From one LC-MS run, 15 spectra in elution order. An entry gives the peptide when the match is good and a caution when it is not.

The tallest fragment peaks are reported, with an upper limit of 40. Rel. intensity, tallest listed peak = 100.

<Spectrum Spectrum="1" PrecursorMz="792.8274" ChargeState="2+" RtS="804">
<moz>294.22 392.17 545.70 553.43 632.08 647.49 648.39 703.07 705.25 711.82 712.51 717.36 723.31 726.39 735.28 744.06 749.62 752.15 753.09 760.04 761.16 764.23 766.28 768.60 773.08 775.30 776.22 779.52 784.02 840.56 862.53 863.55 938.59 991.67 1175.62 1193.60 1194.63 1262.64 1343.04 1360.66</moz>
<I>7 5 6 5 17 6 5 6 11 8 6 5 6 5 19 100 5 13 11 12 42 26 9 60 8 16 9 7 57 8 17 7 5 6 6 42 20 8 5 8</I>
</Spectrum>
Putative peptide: SHS[Phospho]PSM[Oxidation]SQSGSQLR
Probability correct: 85%
Chemical formula: C58H98N21O27PS; Calculated mass: 1583.6399 Da
Identified fragments: b3-H3PO4 at 294.22 | b3 at 392.17 | y12-H3PO4^2 at 632.08 | y6 at 647.49 | b6-H2O at 705.25 | b7-H3PO4 at 712.51 | b6 at 723.31 | precursor-H3PO4^2 at 744.06 | y13^2 at 749.62 | y7 at 775.30 | y7 13C at 776.22 | precursor-H2O^2 at 784.02 | b8-H3PO4 at 840.56 | y8 at 862.53 | y8 13C at 863.55 | b8 at 938.59 | y9-H2O at 991.67 | y11-H2O at 1175.62 | y11 at 1193.60 | y11 13C at 1194.63 | y12-H3PO4 at 1262.64 | y12 at 1360.66

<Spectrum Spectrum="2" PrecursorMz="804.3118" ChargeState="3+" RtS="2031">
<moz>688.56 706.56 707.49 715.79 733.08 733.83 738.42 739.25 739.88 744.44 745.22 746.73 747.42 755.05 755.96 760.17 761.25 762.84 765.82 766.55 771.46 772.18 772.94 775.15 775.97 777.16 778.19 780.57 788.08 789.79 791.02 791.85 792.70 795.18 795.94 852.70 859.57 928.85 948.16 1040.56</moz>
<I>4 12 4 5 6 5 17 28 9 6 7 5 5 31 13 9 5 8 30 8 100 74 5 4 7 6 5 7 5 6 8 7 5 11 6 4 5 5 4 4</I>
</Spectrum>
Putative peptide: [Gln->pyro-Glu]-QRS[Phospho]HSHEDEDGIVSS[Phospho]EYHR
Probability correct: 15%
Other candidates: [Gln->pyro-Glu]-QRSHS[Phospho]HEDEDGIVSS[Phospho]EYHR 15%; [Gln->pyro-Glu]-QRS[Phospho]HSHEDEDGIVS[Phospho]SEYHR 10%; [Gln->pyro-Glu]-QRSHS[Phospho]HEDEDGIVS[Phospho]SEYHR 10%
Localization is not certain.
Identified fragments, assuming the first: y6-H3PO4 at 760.17 | y6-H3PO4 13C at 761.25

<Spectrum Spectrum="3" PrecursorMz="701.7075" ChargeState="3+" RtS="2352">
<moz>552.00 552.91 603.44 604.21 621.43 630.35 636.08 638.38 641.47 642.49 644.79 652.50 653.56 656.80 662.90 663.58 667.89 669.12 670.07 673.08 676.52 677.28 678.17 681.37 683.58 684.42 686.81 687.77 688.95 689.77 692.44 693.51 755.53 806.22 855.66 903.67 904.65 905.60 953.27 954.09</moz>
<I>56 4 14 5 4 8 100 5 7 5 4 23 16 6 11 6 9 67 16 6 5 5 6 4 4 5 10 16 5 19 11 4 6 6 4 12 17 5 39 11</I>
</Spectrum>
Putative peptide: TPPPTT[Phospho]PKTPPPVAPKPGSR
Probability correct: 40%
Other candidates: TPPPTTPKT[Phospho]PPPVAPKPGSR 30%; TPPPTTPKTPPPVAPKPGS[Phospho]R 10%; TPPPT[Phospho]TPKTPPPVAPKPGSR 10%
Localization is not certain.
Identified fragments, assuming the first: y11^2 at 552.00 | y18^3 at 636.08 | y6 at 641.47 | precursor-H3PO4^3 at 669.12 | y17^2 at 904.65 | y18^2 at 953.27

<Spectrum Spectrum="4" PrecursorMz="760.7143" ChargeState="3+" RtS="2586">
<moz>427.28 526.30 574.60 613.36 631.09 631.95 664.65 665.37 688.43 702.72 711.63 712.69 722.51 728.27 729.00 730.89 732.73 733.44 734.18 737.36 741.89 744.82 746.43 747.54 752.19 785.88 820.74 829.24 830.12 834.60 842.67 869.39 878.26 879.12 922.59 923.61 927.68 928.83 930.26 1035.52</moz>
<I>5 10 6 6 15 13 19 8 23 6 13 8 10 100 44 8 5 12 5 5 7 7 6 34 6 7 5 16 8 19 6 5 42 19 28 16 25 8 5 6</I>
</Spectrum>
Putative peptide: FAAHVSPAQGS[Phospho]PKPAPAASPGVR
Probability correct: 55%
Other candidates: FAAHVSPAQGSPKPAPAAS[Phospho]PGVR 30%; FAAHVS[Phospho]PAQGSPKPAPAASPGVR 5%
Localization is not certain.
Identified fragments, assuming the first: b4 at 427.28 | b5 at 526.30 | y12^2 at 574.60 | b6 at 613.36 | b13-H3PO4^2 at 631.09 | y20^3 at 664.65 | y21^3 at 688.43 | precursor-H3PO4^3 at 728.27 | y18-H3PO4^2 at 829.24 | y17^2 or b18-H3PO4^2 at 834.60 | y18^2 or b19-H3PO4^2 at 878.26 | y10 at 922.59 | y10 13C at 923.61 | y19^2 at 927.68 | b11-H3PO4 at 1035.52

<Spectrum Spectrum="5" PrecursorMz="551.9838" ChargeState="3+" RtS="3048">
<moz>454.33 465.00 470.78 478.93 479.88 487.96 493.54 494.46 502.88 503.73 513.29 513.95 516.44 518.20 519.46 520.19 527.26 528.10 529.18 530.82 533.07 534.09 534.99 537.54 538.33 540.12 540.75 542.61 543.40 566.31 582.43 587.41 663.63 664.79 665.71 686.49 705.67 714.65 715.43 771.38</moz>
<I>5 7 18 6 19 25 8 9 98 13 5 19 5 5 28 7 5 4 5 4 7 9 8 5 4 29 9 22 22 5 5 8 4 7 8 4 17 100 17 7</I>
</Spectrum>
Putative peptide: ILTGKS[Phospho]PPPTLPKPK
Probability correct: 90%
Chemical formula: C74H129N18O22P; Calculated mass: 1652.9266 Da
Identified fragments: y9^2 or b10-H3PO4^2 at 487.96 | b5 at 513.29 | precursor-H3PO4^3 at 519.46 | y13^2 at 714.65

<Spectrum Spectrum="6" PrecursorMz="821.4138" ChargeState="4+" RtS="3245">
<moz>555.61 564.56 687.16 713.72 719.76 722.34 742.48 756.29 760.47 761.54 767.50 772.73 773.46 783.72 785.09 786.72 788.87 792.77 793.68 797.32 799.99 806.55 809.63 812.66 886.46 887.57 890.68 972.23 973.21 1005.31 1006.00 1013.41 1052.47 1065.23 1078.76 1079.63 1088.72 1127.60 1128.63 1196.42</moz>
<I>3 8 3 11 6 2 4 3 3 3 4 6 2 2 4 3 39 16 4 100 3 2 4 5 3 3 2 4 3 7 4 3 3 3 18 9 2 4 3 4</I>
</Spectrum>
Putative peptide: LRPTRTSSES[Phospho]IYSRPGSSIPGSPGHTIYAK
Probability correct: 20%
Other candidates: LRPTRTSS[Phospho]ESIYSRPGSSIPGSPGHTIYAK 15%; LRPTRTS[Phospho]SESIYSRPGSSIPGSPGHTIYAK 15%; LRPTRTSSESIYS[Phospho]RPGSSIPGSPGHTIYAK 10%
Localization is not certain.
Identified fragments, assuming the first: b19-H2O^3 or b19-NH3^3 at 713.72 | y16^2 at 785.09 | precursor-H3PO4^4 at 797.32 | b7 at 812.66 | y8 at 886.46 | b19^2 at 1078.76 | y11 at 1127.60 | y11 13C at 1128.63

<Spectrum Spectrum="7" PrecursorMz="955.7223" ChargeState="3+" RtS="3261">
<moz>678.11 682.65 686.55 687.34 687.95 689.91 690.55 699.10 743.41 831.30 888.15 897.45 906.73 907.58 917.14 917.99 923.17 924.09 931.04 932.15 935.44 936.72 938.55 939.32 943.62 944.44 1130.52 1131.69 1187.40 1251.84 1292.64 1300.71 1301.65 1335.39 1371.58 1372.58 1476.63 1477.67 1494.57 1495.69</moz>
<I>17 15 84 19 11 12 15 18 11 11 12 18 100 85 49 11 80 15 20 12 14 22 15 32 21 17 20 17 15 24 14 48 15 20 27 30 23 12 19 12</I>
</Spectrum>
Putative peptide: SRTLSQSS[Phospho]ES[Phospho]GTLPSGPPGHTM[Oxidation]EVSC[Carbamidomethyl]
Probability correct: 10%
Other candidates: SRTLS[Phospho]QSS[Phospho]ESGTLPSGPPGHTM[Oxidation]EVSC[Carbamidomethyl] 5%; SRTLS[Phospho]QSSES[Phospho]GTLPSGPPGHTM[Oxidation]EVSC[Carbamidomethyl] 5%; SRTLSQS[Phospho]S[Phospho]ESGTLPSGPPGHTM[Oxidation]EVSC[Carbamidomethyl] 5%
Localization is not certain.
Identified fragments, assuming the first: y13^2 at 686.55 | b13-H3PO4^2 at 699.10 | b17^2 at 917.14 | precursor-H3PO4^3 at 923.17 | y10 at 1130.52 | y10 13C at 1131.69 | y11 at 1187.40 | b24-H3PO4^2 at 1251.84 | b24^2 at 1300.71 | y13 at 1371.58 | b13-H2O at 1476.63 | b13-H2O 13C at 1477.67 | b13 at 1494.57 | b13 13C at 1495.69

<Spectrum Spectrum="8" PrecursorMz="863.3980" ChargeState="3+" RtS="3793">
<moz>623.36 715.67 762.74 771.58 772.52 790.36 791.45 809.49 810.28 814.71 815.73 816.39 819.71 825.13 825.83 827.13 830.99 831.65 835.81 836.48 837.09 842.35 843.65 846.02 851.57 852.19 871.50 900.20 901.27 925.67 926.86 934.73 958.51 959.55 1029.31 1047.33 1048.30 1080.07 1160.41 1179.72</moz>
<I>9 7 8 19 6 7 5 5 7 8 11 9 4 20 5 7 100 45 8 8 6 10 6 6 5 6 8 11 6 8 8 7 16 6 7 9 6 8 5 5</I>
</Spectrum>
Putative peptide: TARPFGIQSPGTSQIEQS[Phospho]PM[Oxidation]M[Oxidation]GR
Probability correct: 90%
Chemical formula: C104H171N32O39PS2; Calculated mass: 2587.1560 Da
Identified fragments: y5 at 623.36 | b15^2 at 771.58 | y6 at 790.36 | y6 13C at 791.45 | y15-H3PO4^2 at 810.28 | y14^2 at 815.73 | precursor-H3PO4^3 at 830.99 | b16^2 at 835.81 | b8 at 871.50 | b17^2 at 900.20 | b18-H3PO4^2 at 934.73 | b9 at 958.51 | y8-H2O at 1029.31 | y8 at 1047.33 | y8 13C at 1048.30 | y9 at 1160.41

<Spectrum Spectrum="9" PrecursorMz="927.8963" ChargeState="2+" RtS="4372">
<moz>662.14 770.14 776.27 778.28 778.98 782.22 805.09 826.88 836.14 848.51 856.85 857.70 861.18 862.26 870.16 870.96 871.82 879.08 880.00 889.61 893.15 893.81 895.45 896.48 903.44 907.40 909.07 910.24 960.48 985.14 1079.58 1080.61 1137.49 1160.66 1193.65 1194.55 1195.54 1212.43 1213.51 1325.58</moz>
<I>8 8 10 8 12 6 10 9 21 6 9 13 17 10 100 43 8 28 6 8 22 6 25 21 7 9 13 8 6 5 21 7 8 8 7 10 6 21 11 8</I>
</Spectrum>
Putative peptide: AISEELDHALNDM[Oxidation]TS[Phospho]I
Probability correct: 80%
Other candidates: AISEELDHALNDM[Oxidation]T[Phospho]SI 20%
Localization is not certain.
Identified fragments, assuming the first: y5 at 662.14 | y6 at 776.27 | b14^2 at 778.98 | y14^2 at 836.14 | precursor-H3PO4^2 at 879.08 | b8 at 895.45 | y8 at 960.48 | b10 at 1079.58 | b10 13C at 1080.61 | b11 at 1193.65 | y10 at 1212.43 | y10 13C at 1213.51 | y11 at 1325.58

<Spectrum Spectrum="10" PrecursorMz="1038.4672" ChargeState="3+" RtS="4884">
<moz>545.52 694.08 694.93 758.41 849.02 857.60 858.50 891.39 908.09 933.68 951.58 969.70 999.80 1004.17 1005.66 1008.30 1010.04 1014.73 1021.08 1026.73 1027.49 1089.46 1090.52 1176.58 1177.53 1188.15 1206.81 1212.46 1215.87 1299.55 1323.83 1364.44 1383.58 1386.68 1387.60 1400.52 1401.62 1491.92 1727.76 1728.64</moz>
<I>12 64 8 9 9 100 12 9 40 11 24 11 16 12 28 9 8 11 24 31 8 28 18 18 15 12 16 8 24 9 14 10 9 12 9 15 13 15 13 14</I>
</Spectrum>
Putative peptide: SNS[Phospho]VDTGPSSSLSTPTEPLSPTSSLGEERN
Probability correct: 35%
Other candidates: S[Phospho]NSVDTGPSSSLSTPTEPLSPTSSLGEERN 25%; SNSVDT[Phospho]GPSSSLSTPTEPLSPTSSLGEERN 10%; SNSVDTGPS[Phospho]SSLSTPTEPLSPTSSLGEERN 10%
Localization is not certain.
Identified fragments, assuming the first: y10^2 at 545.52 | y13^2 at 694.08 | y14^2 at 758.41 | y16^2 at 857.60 | y8 at 891.39 | y17^2 at 908.09 | y18^2 at 951.58 | b19^2 at 969.70 | b20-H2O^2 at 1004.17 | y19^2 at 1008.30 | y10 at 1089.46 | y10 13C at 1090.52 | y11 at 1176.58 | y11 13C at 1177.53 | b25-H3PO4^2 or y24-H2O^2 at 1206.81 | b12 at 1212.46 | y24^2 at 1215.87 | b13 at 1299.55 | y26^2 at 1323.83 | b28-H3PO4^2 or y27-H2O^2 at 1364.44 | b14-NH3 at 1383.58 | y13 at 1386.68 | y13 13C at 1387.60 | b14 at 1400.52 | b14 13C at 1401.62 | b17 at 1727.76 | b17 13C at 1728.64

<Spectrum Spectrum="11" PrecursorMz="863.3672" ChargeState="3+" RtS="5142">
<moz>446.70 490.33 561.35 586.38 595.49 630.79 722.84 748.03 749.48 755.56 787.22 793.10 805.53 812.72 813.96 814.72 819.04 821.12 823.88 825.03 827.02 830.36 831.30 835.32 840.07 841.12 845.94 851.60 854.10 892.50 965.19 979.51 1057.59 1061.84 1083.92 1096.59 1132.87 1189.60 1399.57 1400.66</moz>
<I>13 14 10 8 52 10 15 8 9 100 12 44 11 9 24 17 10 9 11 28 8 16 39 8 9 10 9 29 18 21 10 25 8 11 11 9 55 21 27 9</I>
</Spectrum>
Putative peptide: YAYFNGC[Carbamidomethyl]SS[Phospho]PTAPLSPM[Oxidation]SPPGYK
Probability correct: 60%
Other candidates: YAYFNGC[Carbamidomethyl]S[Phospho]SPTAPLSPM[Oxidation]SPPGYK 20%
Localization is not certain.
Identified fragments, assuming the first: y9^2 at 490.33 | y5 at 561.35 | y11-H2O^2 at 586.38 | y11^2 at 595.49 | y12^2 at 630.79 | b14^2 at 805.53 | b15-H2O^2 at 840.07 | y8 at 892.50 | y9 at 979.51 | y11 at 1189.60 | b12 at 1399.57 | b12 13C at 1400.66

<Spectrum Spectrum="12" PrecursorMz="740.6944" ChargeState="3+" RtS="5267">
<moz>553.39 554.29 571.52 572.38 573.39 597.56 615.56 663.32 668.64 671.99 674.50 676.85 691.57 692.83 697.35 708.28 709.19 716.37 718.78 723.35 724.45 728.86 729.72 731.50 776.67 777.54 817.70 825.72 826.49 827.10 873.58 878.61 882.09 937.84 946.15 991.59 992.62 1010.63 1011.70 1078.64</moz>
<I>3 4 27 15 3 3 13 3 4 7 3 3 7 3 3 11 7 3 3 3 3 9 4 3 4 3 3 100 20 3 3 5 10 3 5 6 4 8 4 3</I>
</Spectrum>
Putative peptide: AEEQLPPLLSPPS[Phospho]PSTPHSR
Probability correct: 25%
Other candidates: AEEQLPPLLSPPSPST[Phospho]PHSR 20%; AEEQLPPLLS[Phospho]PPSPSTPHSR 15%; AEEQLPPLLSPPSPS[Phospho]TPHSR 10%
Localization is not certain.
Identified fragments, assuming the first: b5-H2O at 553.39 | b5 at 571.52 | y5 at 597.56 | y11^2 at 615.56 | precursor-H3PO4^3 at 708.28 | y15^2 at 825.72 | b8 at 878.61 | y16^2 at 882.09 | y17^2 at 946.15 | b9 at 991.59 | b9 13C at 992.62 | y18^2 at 1010.63 | b10 at 1078.64

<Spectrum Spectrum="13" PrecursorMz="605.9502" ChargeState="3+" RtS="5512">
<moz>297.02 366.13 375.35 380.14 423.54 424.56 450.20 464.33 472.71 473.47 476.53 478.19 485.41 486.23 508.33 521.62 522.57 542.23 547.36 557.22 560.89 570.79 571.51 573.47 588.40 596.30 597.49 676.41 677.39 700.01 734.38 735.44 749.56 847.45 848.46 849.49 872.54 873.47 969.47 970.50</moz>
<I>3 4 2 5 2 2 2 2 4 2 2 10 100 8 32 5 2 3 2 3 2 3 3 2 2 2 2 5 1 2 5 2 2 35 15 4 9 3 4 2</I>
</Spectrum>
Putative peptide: KGS[Phospho]FSFLPPVEEENR
Probability correct: 55%
Other candidates: KGSFS[Phospho]FLPPVEEENR 45%
Localization is not certain.
Identified fragments, assuming the first: y8^2 at 485.41 | y4 at 547.36 | b10^2 at 570.79 | y5 at 676.41 | y5 13C at 677.39 | b6 at 734.38 | b6 13C at 735.44 | b7-H3PO4 at 749.56 | b7 at 847.45 | b7 13C at 848.46 | y7 at 872.54 | y7 13C at 873.47 | y8 at 969.47 | y8 13C at 970.50

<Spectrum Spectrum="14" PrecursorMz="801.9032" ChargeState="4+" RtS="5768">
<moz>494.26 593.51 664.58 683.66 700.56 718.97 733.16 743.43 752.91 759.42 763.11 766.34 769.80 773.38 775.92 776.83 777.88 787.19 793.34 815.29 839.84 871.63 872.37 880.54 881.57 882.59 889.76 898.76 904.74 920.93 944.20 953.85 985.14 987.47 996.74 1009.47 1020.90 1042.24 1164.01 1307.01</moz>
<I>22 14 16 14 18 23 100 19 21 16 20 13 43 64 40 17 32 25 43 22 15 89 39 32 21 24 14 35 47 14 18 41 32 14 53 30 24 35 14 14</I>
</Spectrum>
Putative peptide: ARVPTVPPRPGSSLS[Phospho]GSIENLESEAVFEAK
Probability correct: 25%
Other candidates: ARVPTVPPRPGSS[Phospho]LSGSIENLESEAVFEAK 20%; ARVPTVPPRPGS[Phospho]SLSGSIENLESEAVFEAK 20%; ARVPTVPPRPGSSLSGS[Phospho]IENLESEAVFEAK 15%
Localization is not certain.
Identified fragments, assuming the first: y4 at 494.26 | y5 at 593.51 | y6 at 664.58 | y12^2 at 683.66 | b22^3 at 775.92 | precursor-H3PO4^4 at 777.88 | y7 at 793.34 | b17-H3PO4^2 or b24-H3PO4^3 at 815.29 | b18-H3PO4^2 or b25^3 at 871.63 | y8 at 880.54 | y8 13C at 881.57 | b26^3 at 904.74 | b18^2 or b27-H3PO4^3 at 920.93 | b27^3 at 953.85 | b19^2 at 985.14 | b28^3 at 996.74 | y9 at 1009.47 | b20^2 at 1042.24 | b25^2 or b26-H3PO4^2 at 1307.01

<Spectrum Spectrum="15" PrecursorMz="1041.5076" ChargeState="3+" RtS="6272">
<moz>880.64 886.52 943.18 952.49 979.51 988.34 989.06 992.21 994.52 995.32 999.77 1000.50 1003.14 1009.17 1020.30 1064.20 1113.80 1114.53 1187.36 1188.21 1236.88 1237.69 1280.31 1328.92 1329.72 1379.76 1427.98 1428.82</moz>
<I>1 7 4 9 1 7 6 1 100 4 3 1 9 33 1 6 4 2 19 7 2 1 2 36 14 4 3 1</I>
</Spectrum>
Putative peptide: TS[Phospho]PTPSVFVELGEEELEAVTARPEAVER
Probability correct: 70%
Other candidates: TSPT[Phospho]PSVFVELGEEELEAVTARPEAVER 10%; T[Phospho]SPTPSVFVELGEEELEAVTARPEAVER 5%
Localization is not certain.
Identified fragments, assuming the first: y17^2 at 943.18 | y26^3 at 952.49 | y18^2 at 999.77 | precursor-H3PO4^3 at 1009.17 | y19^2 at 1064.20 | y20^2 at 1113.80 | y21^2 at 1187.36 | y22^2 at 1236.88 | y24^2 at 1328.92 | y26^2 at 1427.98

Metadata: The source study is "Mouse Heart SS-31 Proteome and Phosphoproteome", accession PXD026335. Biological source: Mus musculus. The sample: material: heart; extract: phosphopeptide enrichment (Fe-IMAC); method: LTQ Orbitrap Velos, CID ion trap MS/MS. The digest was prepared with trypsin. The technique used to fragment the peptides was CID. Fragment tolerance: 0.5 m/z.